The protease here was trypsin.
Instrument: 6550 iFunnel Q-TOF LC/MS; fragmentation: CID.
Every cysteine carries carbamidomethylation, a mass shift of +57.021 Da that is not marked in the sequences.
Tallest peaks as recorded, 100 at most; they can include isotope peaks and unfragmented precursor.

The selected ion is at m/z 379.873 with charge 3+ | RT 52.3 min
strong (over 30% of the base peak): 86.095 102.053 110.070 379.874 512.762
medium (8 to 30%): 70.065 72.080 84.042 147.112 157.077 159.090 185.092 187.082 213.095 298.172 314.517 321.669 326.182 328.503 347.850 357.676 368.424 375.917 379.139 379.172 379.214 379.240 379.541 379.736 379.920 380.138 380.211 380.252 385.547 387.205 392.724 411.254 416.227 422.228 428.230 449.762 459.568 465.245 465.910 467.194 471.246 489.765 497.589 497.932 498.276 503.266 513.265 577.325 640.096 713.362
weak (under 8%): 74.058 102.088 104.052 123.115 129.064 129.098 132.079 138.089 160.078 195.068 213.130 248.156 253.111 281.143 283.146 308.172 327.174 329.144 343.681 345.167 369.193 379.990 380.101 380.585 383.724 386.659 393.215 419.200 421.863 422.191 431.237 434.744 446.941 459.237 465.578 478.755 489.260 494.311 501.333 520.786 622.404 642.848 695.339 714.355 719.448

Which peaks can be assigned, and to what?
imm L/I at 86.095 | precursor+++ at 379.874 | y9++ at 512.762 | imm H at 110.070 | imm V at 72.080 | y3 at 326.182 | b6 at 713.362 | y9++ iso1 at 513.265 | y2 at 213.095 | b5++ at 321.669 | y8-H2O++ at 422.228 | y3-H2O at 308.172 | y8++ at 431.237 | y4++ at 213.130 | b6-H2O at 695.339

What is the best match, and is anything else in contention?
LYHLDAVLGH - 95%

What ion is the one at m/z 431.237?
Assignment for m/z 431.237: y8++, i.e. the last 8 residues (HLDAVLGH), charge 2+.

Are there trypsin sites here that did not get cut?
None were missed.